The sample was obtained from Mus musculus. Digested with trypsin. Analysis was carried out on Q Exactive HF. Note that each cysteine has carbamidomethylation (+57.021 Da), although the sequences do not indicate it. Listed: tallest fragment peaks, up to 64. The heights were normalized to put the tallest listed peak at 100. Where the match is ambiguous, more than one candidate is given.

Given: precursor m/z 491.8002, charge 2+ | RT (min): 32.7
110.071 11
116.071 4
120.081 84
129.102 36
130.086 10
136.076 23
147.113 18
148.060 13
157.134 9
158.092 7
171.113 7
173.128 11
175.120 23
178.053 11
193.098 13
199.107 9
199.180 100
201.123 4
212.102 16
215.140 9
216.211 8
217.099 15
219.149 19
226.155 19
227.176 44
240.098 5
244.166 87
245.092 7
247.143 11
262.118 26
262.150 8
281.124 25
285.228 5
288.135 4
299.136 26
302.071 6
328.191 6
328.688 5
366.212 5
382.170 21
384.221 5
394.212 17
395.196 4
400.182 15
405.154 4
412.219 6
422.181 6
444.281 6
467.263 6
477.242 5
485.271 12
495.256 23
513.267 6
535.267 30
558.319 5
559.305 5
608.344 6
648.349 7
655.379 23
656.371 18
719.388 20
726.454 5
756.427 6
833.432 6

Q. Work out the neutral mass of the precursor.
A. Take the m/z, subtract 1.00728, multiply what remains by 2, and you get 981.586 Da.

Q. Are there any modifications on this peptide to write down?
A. No reportable modification.

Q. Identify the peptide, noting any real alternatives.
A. ILTPNSIPK
Assignment confidence: confident

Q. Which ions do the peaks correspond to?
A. 147.113 is y1, 244.166 is y2, 444.281 is y4, 558.319 is y5, 655.379 is y6, 328.191 is y6++, 756.427 is y7, 227.176 is b2, 129.102 is y1-H2O, 130.086 is y1-NH3, 226.155 is y2-H2O, 608.344 is b6-H2O, 199.180 is a2, 281.124 is internal PNS-H2O, 299.136 is internal PNS, 400.182 is internal TPNS, 412.219 is internal PNSI